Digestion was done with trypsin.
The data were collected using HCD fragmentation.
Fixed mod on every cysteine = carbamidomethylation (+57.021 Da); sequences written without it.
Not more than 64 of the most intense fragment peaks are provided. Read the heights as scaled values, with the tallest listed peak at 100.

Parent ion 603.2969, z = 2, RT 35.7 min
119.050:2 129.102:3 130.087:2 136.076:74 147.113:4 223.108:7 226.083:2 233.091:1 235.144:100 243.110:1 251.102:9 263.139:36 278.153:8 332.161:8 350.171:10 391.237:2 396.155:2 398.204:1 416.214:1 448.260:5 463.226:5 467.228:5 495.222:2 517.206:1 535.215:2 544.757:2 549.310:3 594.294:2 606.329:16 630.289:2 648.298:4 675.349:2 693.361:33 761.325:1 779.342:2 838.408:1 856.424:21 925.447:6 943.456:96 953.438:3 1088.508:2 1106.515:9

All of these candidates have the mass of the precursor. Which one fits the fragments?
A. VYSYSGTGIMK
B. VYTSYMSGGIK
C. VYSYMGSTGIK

It's A: VYSYSGTGIMK. Count of matched b and y ions: 12 for A, 4 for B and 7 for C.

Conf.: almost certain
Explained peaks: 129.10 is y1-H2O | 130.09 is y1-NH3 | 136.08 is immonium Y | 147.11 is y1 | 223.11 is int. YS-CO | 233.09 is int. YS-H2O | 235.14 is a2 | 251.10 is int. YS | 263.14 is b2 | 278.15 is y2 | 332.16 is b3-H2O | 350.17 is b3 | 391.24 is y3 | 448.26 is y4 | 463.23 is y9-H2O²⁺ | 495.22 is b4-H2O | 544.76 is y10-H2O²⁺ | 549.31 is y5 | 594.29 is parent-H2O²⁺ | 606.33 is y6 | 675.35 is y7-H2O | 693.36 is y7 | 838.41 is y8-H2O | 856.42 is y8 | 925.45 is y9-H2O | 943.46 is y9 | 1088.51 is y10-H2O | 1106.52 is y10